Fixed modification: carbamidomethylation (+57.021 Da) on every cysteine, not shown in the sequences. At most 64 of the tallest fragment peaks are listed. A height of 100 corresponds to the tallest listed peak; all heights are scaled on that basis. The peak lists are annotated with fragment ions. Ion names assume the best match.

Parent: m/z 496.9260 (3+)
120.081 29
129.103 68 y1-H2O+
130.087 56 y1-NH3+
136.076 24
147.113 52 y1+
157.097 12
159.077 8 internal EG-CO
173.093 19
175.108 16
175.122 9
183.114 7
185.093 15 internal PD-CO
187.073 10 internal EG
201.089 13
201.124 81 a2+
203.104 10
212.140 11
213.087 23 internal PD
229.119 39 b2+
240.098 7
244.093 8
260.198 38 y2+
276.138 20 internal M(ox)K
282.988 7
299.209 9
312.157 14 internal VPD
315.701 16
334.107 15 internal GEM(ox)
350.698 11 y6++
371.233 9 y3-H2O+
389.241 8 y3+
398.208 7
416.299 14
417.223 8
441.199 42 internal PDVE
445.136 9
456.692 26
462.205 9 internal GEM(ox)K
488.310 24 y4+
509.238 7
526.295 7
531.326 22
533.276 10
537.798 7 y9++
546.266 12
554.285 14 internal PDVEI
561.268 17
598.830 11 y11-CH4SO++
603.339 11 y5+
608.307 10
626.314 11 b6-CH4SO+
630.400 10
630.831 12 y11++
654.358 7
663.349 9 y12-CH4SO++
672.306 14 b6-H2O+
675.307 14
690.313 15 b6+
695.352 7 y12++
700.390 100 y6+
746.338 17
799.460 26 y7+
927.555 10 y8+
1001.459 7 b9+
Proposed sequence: VEGEM(ox)KVPDVEIK [0.99]
Modifications: oxidation on M5; Calculated mass: 1487.7541 Da; Error: +1.4 ppm; Explained intensity: 67%; Neutral mass: 1487.756 Da

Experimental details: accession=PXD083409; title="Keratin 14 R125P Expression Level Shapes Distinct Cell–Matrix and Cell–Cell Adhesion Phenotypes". The material is from Homo sapiens. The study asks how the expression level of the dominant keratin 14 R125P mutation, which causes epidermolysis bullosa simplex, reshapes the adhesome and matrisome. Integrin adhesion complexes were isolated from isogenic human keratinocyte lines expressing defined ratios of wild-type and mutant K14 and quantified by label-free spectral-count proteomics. The digest was prepared with trypsin. Data were collected on Q Exactive HF.